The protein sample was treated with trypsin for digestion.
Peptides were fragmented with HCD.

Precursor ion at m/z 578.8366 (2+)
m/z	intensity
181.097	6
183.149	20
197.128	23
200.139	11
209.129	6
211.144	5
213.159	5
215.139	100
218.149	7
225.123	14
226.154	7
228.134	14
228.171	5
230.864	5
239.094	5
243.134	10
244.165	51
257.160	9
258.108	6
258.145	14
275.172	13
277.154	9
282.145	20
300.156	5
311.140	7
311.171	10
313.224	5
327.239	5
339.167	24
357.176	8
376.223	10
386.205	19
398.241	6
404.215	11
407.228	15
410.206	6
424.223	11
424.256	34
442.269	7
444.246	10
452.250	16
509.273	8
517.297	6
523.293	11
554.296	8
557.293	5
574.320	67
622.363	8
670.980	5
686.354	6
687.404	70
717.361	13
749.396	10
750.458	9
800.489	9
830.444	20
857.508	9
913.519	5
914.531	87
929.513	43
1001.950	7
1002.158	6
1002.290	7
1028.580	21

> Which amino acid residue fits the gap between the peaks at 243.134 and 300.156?
The interval measures 57.022 and matches glycine (G), residue mass 57.021.

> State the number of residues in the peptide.
Peptide length = 11 residues.

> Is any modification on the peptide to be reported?
Negative.

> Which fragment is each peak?
a2 215.139, y9 914.531, y6 687.404, y5 574.320, b4-H2O 339.167, b3-H2O 282.145, y3-H2O 386.205, b5-H2O 452.250, y2-NH3 258.145, b2-H2O 225.123, internal IGG 228.134, y2 275.172, y3 404.215, b2 243.134, y8 857.508, y7 800.489, y2-H2O 257.160, b4 357.176, internal EQ 258.108, y4 517.297, y5-NH3 557.293, b3 300.156

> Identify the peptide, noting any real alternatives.
EIGGILGLEQK
Estimated confidence: 90%
Other contenders: none close

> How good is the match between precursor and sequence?
The error is +7.5 ppm, given a calculated m/z of 578.8322.

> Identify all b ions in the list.
b2, b3 and b4.

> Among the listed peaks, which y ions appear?
y2, y3, y4, y5, y6, y7, y8 and y9.